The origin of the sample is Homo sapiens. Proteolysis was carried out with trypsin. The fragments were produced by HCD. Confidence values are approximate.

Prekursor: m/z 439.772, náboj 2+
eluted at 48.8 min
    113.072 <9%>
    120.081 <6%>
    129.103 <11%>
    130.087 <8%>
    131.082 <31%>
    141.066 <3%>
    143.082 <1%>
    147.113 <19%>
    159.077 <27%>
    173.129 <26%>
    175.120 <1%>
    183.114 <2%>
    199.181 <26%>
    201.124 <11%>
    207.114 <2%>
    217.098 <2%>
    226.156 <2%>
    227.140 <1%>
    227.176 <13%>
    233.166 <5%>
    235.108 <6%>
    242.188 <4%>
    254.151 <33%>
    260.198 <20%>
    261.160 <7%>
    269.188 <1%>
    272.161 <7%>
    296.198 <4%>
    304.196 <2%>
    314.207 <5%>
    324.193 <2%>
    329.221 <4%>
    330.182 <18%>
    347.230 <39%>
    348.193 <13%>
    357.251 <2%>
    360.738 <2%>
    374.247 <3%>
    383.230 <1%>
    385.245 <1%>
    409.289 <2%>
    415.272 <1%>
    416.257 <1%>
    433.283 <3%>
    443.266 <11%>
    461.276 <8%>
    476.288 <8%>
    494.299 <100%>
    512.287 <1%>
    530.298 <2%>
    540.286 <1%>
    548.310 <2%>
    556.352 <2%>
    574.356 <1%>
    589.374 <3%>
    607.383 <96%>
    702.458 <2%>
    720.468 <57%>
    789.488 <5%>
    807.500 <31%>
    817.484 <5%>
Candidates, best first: {"ASLIFSLK": "99%"}
Calculated monoisotopic mass: 877.5273 Da | Intensity explained: 93% | Bonds covered: 7 of 7 | Protein: Tryptophan 5-hydroxylase 1 (TPH1, P17752) | Protein positions: 18-25 | Taxon: Homo sapiens | Measured neutral mass: 877.529 Da
Marked peaks:
120.081: immonium F
129.103: y1-H2O
130.087: y1-NH3
131.082: a2
141.066: b2-H2O
147.113: y1
159.077: b2
173.129: internal SL-CO
183.114: internal SL-H2O
199.181: internal LI-CO
201.124: internal SL
207.114: internal FS-CO
217.098: internal FS-H2O
227.176: internal LI
233.166: internal IF-CO
235.108: internal FS
242.188: y2-H2O
254.151: b3-H2O
260.198: y2
261.160: internal IF
272.161: b3
296.198: internal SLI-H2O
304.196: y5²⁺
314.207: internal SLI
329.221: y3-H2O
330.182: internal IFS-H2O
347.230: y3
348.193: internal IFS
357.251: a4
360.738: y6²⁺
374.247: internal LIF
385.245: b4
461.276: internal SLIF
476.288: y4-H2O
494.299: y4
589.374: y5-H2O
607.383: y5
702.458: y6-H2O
720.468: y6
789.488: y7-H2O
807.500: y7